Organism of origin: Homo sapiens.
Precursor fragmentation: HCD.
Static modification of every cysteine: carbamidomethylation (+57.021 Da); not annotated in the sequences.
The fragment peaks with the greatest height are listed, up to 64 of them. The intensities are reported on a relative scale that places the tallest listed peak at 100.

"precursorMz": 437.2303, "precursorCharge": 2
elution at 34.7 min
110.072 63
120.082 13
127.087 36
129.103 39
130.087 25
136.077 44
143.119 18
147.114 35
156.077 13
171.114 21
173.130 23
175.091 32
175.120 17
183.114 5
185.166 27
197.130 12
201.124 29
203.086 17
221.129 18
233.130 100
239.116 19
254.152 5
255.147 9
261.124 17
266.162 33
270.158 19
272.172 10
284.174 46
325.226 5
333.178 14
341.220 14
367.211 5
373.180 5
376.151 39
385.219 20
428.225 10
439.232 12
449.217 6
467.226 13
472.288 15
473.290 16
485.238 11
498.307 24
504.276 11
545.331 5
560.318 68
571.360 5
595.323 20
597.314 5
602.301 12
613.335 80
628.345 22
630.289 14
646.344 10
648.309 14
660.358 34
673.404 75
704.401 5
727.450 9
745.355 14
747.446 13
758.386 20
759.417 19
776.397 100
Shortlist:
1. PYDLTHK	0.99
Mods: none
Chemical formula: C40H60N10O12
Monoisotopic mass: 872.4392 Da
Error: +7.8 ppm
Share of listed intensity explained: 50%
Backbone bonds with an ion: 6 of 6
Species: Homo sapiens
Measured neutral mass: 872.446 Da
Peak identities:
110.072 immonium H
129.103 y1-H2O
130.087 y1-NH3
136.077 immonium Y
147.114 y1
233.130 a2
239.116 internal TH
261.124 b2
266.162 y2-H2O
284.174 y2
367.211 y3-H2O
376.151 b3
385.219 y3
428.225 p-H2O(2+)
467.226 internal DLTH
498.307 y4
595.323 y5-H2O
613.335 y5
758.386 y6-H2O
776.397 y6